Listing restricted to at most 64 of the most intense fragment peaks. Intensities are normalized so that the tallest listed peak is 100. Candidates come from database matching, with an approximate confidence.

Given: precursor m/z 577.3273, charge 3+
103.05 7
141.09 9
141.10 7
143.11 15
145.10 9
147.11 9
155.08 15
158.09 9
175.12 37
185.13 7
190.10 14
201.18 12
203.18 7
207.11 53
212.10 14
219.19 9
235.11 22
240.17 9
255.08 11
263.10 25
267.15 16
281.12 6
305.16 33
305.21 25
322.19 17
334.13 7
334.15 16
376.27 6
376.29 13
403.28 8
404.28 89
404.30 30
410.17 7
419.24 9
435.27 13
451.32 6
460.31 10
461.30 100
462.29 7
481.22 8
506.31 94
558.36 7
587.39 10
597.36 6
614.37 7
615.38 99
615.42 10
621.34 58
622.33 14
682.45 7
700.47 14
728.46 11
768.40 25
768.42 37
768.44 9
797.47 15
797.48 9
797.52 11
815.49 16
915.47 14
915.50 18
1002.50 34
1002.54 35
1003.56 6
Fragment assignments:
* 175.12 = y1 +R
* 322.19 = y2 +F
* 435.27 = y3 +I
* 506.31 = y4 +A
* 621.34 = y5 +D
* 768.40 = y6 +F
* 915.47 = y7 +F
* 1002.50 = y8 +S
* 404.28 = b1 +(itraq8)-V
* 461.30 = b2 +G
* 558.36 = b3 +P
* 615.38 = b4 +G
* 728.46 = b5 +I
* 815.49 = b6 +S
* 158.09 = y1-17
* 305.16 = y2-17
* 597.36 = b4-18
* 797.48 = b6-18
* 376.29 = a1
* 700.47 = a5
* 155.08 = internal GP
* 185.13 = internal AI
* 212.10 = internal GPG
* 263.10 = internal FD
* 410.17 = internal FFD
Call: (itraq8)-VGPGISFFDAIFR 0.99
Calculated mass: 1728.9506 Da; Precursor mass error: +5.5 ppm; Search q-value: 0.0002; Neutral mass: 1728.960 Da

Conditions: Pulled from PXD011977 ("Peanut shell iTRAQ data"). Organism of origin: Arachis hypogaea. Conditions of this sample: run type: fraction series; material: shell; extract: high-pH reversed-phase peptide fraction; itraq channels: mixed treatment conditions. Digestion was done with trypsin. The spectra were recorded on TripleTOF 5600.